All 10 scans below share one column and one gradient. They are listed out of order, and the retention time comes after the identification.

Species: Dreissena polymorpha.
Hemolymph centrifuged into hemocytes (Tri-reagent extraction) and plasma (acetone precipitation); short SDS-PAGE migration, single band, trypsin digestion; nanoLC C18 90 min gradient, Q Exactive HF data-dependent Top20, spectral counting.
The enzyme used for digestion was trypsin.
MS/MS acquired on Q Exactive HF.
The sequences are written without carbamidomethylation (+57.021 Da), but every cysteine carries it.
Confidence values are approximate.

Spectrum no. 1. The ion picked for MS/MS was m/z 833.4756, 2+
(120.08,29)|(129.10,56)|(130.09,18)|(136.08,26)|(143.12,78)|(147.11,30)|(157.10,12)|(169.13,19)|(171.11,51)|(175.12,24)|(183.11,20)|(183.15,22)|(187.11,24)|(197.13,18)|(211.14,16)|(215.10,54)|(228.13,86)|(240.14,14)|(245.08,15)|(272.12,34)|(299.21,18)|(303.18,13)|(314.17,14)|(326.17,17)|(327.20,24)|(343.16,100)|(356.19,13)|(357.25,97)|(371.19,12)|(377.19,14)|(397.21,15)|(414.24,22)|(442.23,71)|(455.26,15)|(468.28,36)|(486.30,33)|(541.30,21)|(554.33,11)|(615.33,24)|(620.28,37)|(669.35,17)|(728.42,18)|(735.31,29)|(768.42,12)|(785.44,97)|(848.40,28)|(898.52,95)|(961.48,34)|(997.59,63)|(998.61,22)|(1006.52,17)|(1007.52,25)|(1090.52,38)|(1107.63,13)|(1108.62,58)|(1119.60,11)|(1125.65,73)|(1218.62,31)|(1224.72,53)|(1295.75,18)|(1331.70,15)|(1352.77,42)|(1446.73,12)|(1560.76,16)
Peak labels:
mz,ion
147.11,y1 +K
357.25,y3 +PI
486.30,y4 +E
615.33,y5 +E
728.42,y6 +L
785.44,y7 +G
898.52,y8 +L
997.59,y9 +V
1125.65,y10 +Q
1224.72,y11 +V
1295.75,y12 +A
1352.77,y13 +G
215.10,b2 +VD
314.17,b3 +V
371.19,b4 +G
442.23,b5 +A
541.30,b6 +V
669.35,b7 +Q
768.42,b8 +V
129.10,y1-H2O
130.09,y1-NH3
468.28,y4-H2O
1107.63,y10-H2O
1108.62,y10-NH3
554.33,y10-H2O 2+
187.11,a2
414.24,a5
143.12,internal AV-CO
157.10,internal VG
171.11,internal AV
183.15,internal PI-CO
211.14,internal PI
228.13,internal VQ
272.12,internal DVG
327.20,internal VQV
343.16,internal DVGA
356.19,internal GAVQ
Best candidate: VDVGAVQVLGLEEPIK - confident
Retention time: 78.9 min

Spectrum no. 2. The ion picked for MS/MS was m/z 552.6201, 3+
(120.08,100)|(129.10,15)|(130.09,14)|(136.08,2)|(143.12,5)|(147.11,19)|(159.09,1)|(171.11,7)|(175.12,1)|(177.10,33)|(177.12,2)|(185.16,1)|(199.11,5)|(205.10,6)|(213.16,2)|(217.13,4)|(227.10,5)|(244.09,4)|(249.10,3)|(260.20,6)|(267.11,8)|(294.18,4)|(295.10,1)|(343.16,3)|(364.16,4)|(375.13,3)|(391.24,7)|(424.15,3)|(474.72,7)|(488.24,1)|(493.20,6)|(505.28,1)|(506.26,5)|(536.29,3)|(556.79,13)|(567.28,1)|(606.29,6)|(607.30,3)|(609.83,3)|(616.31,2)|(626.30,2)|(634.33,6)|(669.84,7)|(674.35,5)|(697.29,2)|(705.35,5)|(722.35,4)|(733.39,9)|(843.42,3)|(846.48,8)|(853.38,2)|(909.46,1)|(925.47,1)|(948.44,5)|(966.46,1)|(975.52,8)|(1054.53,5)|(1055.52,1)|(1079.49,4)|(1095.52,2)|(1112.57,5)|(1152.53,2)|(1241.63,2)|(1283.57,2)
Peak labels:
mz,ion
147.11,y1 +K
260.20,y2 +I
391.24,y3 +M
506.26,y4 +D
634.33,y5 +Q
733.39,y6 +V
846.48,y7 +L
975.52,y8 +E
1112.57,y9 +H
556.79,y9 2+
1241.63,y10 +E
669.84,y11 2+ +P
171.11,b2 +LG
129.10,y1-H2O
130.09,y1-NH3
616.31,y5-H2O
567.28,b10-NH3 2+
143.12,a2
177.10,internal GF-CO
185.16,internal LV-CO
199.11,internal PE-CO
205.10,internal GF
213.16,internal LV
227.10,internal PE
244.09,internal QD
249.10,internal EH-H2O
267.11,internal EH
343.16,internal VQD
375.13,internal QDM
493.20,internal PEHE
606.29,internal PEHEL
120.08,Imm-F
Best candidate: LGFPEHELVQDMIK - confident
Retention time: 71.9 min

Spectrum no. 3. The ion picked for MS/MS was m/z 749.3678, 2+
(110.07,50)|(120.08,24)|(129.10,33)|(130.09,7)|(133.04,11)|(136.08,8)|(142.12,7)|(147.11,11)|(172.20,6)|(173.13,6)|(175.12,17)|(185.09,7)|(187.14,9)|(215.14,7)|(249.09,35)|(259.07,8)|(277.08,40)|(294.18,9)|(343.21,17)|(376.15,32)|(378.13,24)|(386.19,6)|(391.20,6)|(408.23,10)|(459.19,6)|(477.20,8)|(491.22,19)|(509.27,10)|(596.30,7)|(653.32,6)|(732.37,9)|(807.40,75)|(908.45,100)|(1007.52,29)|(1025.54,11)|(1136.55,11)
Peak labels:
mz,ion
147.11,y1 +K
294.18,y2 +F
408.23,y3 +N
509.27,y4 +T
596.30,y5 +S
653.32,y6 +G
807.40,y8 +GP
908.45,y9 +T
1007.52,y10 +V
1136.55,y11 +E
215.14,b2 +LT
491.22,b4 +M(+15.99)E
129.10,y1-H2O
130.09,y1-NH3
391.20,y3-NH3
732.37,y7-H2O
187.14,a2
249.09,internal TM(+15.99)
259.07,internal M(+15.99)E-H2O
277.08,internal M(+15.99)E
376.15,internal M(+15.99)EV
378.13,internal TM(+15.99)E
477.20,internal TM(+15.99)EV
120.08,Imm-F
Best candidate: LTM(+15.99)EVTGPGSTNFK - confident
Retention time: 42.1 min

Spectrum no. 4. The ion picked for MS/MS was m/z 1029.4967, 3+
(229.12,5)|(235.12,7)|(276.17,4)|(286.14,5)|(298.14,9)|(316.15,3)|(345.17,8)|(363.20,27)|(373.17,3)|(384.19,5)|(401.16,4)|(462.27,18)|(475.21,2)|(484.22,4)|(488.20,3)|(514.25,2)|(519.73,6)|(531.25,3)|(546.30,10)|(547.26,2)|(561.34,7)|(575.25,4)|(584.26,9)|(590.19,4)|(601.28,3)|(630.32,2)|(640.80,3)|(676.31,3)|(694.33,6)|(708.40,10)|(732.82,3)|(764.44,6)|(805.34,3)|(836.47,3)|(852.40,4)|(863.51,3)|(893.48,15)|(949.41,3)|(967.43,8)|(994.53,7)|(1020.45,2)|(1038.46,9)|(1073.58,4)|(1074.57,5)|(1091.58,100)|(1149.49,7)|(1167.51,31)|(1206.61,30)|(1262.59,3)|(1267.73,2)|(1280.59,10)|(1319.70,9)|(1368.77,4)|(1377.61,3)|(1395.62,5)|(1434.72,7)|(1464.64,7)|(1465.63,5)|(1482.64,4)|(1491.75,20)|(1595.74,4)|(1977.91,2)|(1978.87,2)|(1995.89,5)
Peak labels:
mz,ion
276.17,y2 +TR
363.20,y3 +S
462.27,y4 +V
561.34,y5 +V
708.40,y6 +F
836.47,y7 +Q
893.48,y8 +G
994.53,y9 +T
1091.58,y10 +P
546.30,y10 2+
1206.61,y11 +D
1319.70,y12 +L
1434.72,y13 +D
1491.75,y14 +G
235.12,b2 +HP
547.26,b5 +QPS
694.33,b6 +F
852.40,b8 +GT
967.43,b9 +D
484.22,b9 2+
1038.46,b10 +A
519.73,b10 2+
1167.51,b11 +E
584.26,b11 2+
1280.59,b12 +I
640.80,b12 2+
1395.62,b13 +D
1482.64,b14 +S
1595.74,b15 +L
1995.89,b19
1073.58,y10-H2O
1074.57,y10-NH3
345.17,b3-H2O
949.41,b9-H2O
475.21,b9-H2O 2+
1020.45,b10-H2O
1149.49,b11-H2O
575.25,b11-H2O 2+
1262.59,b12-H2O
1377.61,b13-H2O
1464.64,b14-H2O
1465.63,b14-NH3
732.82,b14-H2O 2+
1978.87,b19-NH3
229.12,internal ID
286.14,internal LGD
298.14,internal IDS-H2O
316.15,internal IDS
373.17,internal DSLG
384.19,internal PTGQ
401.16,internal GDLD
531.25,internal PTGQF
630.32,internal PTGQFV
Best candidate: HPQPSFGTDAEIDSLGDLDPTGQFVVSTR - confident
Retention time: 79.1 min

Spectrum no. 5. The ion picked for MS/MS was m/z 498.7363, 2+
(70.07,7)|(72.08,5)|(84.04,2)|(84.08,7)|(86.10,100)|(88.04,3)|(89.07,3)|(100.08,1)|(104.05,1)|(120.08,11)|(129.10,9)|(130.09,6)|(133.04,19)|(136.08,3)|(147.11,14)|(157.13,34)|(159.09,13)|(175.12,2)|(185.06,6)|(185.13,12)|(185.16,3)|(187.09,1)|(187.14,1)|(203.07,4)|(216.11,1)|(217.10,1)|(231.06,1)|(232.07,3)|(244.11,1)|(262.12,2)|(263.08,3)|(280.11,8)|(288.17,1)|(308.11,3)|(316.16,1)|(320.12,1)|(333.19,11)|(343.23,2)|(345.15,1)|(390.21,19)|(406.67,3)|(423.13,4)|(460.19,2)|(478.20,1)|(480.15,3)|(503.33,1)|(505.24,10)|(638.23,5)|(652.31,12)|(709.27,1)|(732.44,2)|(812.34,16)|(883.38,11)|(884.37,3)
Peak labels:
mz,ion
147.11,y1 +K
333.19,y2 +W
390.21,y3 +G
505.24,y4 +D
652.31,y5 +F
812.34,y6 +C
406.67,y6 2+
883.38,y7 +A
185.13,b2 +LA
129.10,y1-H2O
130.09,y1-NH3
316.16,y2-NH3
157.13,a2
216.11,internal GW-CO
232.07,internal AC
244.11,internal GW
280.11,internal CF-CO
308.11,internal CF
320.12,internal FDG
423.13,internal CFD
480.15,internal CFDG
84.08,Imm-K-NH3
86.10,Imm-L/I
88.04,Imm-D
120.08,Imm-F
133.04,Imm-C(cam)
159.09,Imm-W
Best candidate: LACFDGWK - confident
Retention time: 57.1 min

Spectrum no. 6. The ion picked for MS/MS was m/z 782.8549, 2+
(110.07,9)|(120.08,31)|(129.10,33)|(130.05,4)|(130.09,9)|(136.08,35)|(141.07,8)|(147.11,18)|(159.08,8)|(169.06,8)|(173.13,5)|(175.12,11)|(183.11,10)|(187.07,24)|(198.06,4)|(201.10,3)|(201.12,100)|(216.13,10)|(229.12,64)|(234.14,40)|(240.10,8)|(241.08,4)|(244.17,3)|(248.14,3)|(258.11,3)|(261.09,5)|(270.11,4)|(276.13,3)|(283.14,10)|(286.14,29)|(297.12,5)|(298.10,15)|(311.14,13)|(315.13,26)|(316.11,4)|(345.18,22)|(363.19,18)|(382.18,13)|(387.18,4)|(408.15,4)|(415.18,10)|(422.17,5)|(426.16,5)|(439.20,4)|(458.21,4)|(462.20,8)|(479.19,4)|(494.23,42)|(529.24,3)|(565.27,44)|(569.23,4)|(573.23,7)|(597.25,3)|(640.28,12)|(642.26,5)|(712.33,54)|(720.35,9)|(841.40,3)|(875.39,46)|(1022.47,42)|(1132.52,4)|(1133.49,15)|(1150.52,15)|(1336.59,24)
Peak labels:
mz,ion
147.11,y1 +K
234.14,y2 +S
363.19,y3 +E
494.23,y4 +M
565.27,y5 +A
712.33,y6 +F
875.39,y7 +Y
1022.47,y8 +F
1150.52,y9 +Q
1336.59,y11 +GE
229.12,b2 +VE
286.14,b3 +G
415.18,b4 +E
129.10,y1-H2O
130.09,y1-NH3
216.13,y2-H2O
345.18,y3-H2O
1132.52,y9-H2O
1133.49,y9-NH3
201.12,a2
159.08,internal EG-CO
169.06,internal EG-H2O
187.07,internal EG
240.10,internal EQ-H2O
248.14,internal QF-CO
258.11,internal EQ
261.09,internal ME
276.13,internal QF
283.14,internal FY-CO
297.12,internal GEQ-H2O
298.10,internal EGE-H2O
311.14,internal FY
315.13,internal GEQ
316.11,internal EGE
382.18,internal YFA
439.20,internal QFY
458.21,internal FYF
462.20,internal GEQF
479.19,internal FAME
529.24,internal FYFA
120.08,Imm-F
136.08,Imm-Y
Best candidate: VEGEQFYFAMESK - confident
Retention time: 69.5 min

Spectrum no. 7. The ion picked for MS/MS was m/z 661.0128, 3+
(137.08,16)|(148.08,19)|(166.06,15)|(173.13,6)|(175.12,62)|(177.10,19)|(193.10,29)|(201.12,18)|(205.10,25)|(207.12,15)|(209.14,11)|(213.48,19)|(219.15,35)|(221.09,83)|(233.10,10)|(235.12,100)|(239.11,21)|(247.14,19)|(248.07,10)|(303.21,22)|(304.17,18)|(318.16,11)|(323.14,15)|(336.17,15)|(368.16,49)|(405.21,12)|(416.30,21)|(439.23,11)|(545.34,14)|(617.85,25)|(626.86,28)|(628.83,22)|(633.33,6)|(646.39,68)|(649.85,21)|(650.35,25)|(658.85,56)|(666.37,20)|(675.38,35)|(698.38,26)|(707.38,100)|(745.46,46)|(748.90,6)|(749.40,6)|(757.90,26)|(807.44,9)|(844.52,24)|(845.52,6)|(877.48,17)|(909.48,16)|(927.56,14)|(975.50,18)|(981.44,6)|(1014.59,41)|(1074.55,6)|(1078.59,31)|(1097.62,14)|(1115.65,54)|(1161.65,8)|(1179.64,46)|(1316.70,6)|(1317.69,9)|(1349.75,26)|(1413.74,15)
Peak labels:
mz,ion
175.12,y1 +R
303.21,y2 +K
416.30,y3 +L
545.34,y4 +E
646.39,y5 +T
745.46,y6 +V
844.52,y7 +V
1078.59,y9 +SM(+15.99)
1179.64,y10 +T
1316.70,y11 +H
658.85,y11 2+
1413.74,y12 +P
707.38,y12 2+
757.90,y13 2+ +T
807.44,y14 2+ +V
909.48,y16 2+ +GF
221.09,b2 +YG
368.16,b3 +F
927.56,y8-CH4SO
1014.59,y9-CH4SO
1115.65,y10-CH4SO
626.86,y11-CH4SO 2+
649.85,y11-H2O 2+
1349.75,y12-CH4SO
675.38,y12-CH4SO 2+
698.38,y12-H2O 2+
748.90,y13-H2O 2+
193.10,a2
173.13,internal VT-CO
177.10,internal GF-CO
201.12,internal VT
205.10,internal GF
207.12,internal PH-CO
219.15,internal FV-CO
235.12,internal PH
239.11,internal HT
247.14,internal FV
304.17,internal GFV
318.16,internal TPH-H2O
336.17,internal TPH
405.21,internal GFVT
650.35,y11-H2O 2+ M+1
749.40,y13-H2O 2+ M+1
1317.69,y11 M+1
Best candidate: YGFVTPHTSM(+15.99)VVTELKR - confident
Retention time: 49.9 min

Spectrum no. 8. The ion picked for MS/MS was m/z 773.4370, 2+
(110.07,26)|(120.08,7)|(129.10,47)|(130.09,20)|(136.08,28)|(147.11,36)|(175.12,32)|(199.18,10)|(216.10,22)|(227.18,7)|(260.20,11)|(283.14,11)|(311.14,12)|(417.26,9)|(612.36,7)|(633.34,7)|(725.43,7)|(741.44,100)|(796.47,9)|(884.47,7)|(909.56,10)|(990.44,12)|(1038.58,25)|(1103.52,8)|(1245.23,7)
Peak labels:
mz,ion
147.11,y1 +K
260.20,y2 +L
612.36,b5
725.43,b6 +L
796.47,b7 +A
909.56,b8 +I
1038.58,b9 +E
129.10,y1-H2O
130.09,y1-NH3
741.44,precursor-CH4SO 2+
Best candidate: VLRNELAIETM(+15.99)LK - confident
Retention time: 51.6 min

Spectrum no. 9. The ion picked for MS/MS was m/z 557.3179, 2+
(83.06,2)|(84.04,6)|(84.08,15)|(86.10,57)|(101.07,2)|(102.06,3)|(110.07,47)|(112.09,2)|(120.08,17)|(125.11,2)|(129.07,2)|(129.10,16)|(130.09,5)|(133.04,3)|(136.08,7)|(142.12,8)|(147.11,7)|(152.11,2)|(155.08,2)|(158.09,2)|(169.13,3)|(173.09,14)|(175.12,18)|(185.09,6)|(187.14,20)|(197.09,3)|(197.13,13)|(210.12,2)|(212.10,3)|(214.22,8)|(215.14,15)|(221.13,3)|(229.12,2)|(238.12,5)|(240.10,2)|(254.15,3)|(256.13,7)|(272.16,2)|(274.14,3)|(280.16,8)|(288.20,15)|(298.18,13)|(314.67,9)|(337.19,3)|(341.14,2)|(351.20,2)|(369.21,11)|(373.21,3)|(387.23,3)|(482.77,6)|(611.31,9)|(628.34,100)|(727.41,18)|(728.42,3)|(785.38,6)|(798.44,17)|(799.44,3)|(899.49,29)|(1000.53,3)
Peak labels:
mz,ion
175.12,y1 +R
288.20,y2 +L
628.34,y5 +PNE
314.67,y5 2+
727.41,y6 +V
798.44,y7 +A
899.49,y8 +T
1000.53,y9 +T
215.14,b2 +LT
387.23,b4 +TA
158.09,y1-NH3
611.31,y5-NH3
197.13,b2-H2O
298.18,b3-H2O
369.21,b4-H2O
187.14,a2
155.08,internal TA-H2O
173.09,internal TA
212.10,internal PN
254.15,internal TAV-H2O
256.13,internal TTA-H2O
272.16,internal TAV
274.14,internal TTA
341.14,internal PNE
373.21,internal TTAV
84.04,Imm-E-H2O
86.10,Imm-L/I
102.06,Imm-E
112.09,Imm-R-NH3
Best candidate: LTTAVPNELR - confident
Retention time: 46.2 min

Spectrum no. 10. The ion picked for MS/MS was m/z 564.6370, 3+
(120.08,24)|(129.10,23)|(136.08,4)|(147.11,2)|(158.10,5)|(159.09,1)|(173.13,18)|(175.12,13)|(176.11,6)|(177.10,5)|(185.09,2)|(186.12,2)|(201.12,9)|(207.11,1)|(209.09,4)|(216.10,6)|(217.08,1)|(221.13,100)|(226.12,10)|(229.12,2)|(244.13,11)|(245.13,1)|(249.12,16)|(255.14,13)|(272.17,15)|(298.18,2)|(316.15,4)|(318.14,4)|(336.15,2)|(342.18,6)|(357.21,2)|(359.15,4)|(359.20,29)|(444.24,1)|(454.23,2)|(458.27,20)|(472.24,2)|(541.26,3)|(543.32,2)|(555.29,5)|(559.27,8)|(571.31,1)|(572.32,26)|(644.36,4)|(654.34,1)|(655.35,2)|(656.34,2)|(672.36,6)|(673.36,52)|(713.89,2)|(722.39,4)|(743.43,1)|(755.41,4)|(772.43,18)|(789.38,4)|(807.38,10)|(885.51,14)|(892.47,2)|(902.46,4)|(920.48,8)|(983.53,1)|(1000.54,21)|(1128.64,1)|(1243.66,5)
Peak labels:
mz,ion
175.12,y1 +R
272.17,y2 +P
359.20,y3 +S
458.27,y4 +V
572.32,y5 +N
673.36,y6 +T
772.43,y7 +V
885.51,y8 +L
1000.54,y9 +D
1128.64,y10 +K
1243.66,y11 +D
722.39,y13 2+ +SL
249.12,b2 +TF
336.15,b3 +S
807.38,b7
920.48,b8 +L
255.14,y2-NH3
342.18,y3-NH3
555.29,y5-NH3
655.35,y6-H2O
755.41,y7-NH3
318.14,b3-H2O
789.38,b7-H2O
902.46,b8-H2O
221.13,a2
892.47,a8
173.13,internal SL-CO
185.09,internal SP
201.12,internal SL
216.10,internal TN
229.12,internal LD
244.13,internal DK
316.15,internal SLD
357.21,internal LDK
359.15,internal DKD
444.24,internal SLDK
472.24,internal LDKD
120.08,Imm-F
Best candidate: TFSLDKDLVTNVSPR - confident
Retention time: 62.4 min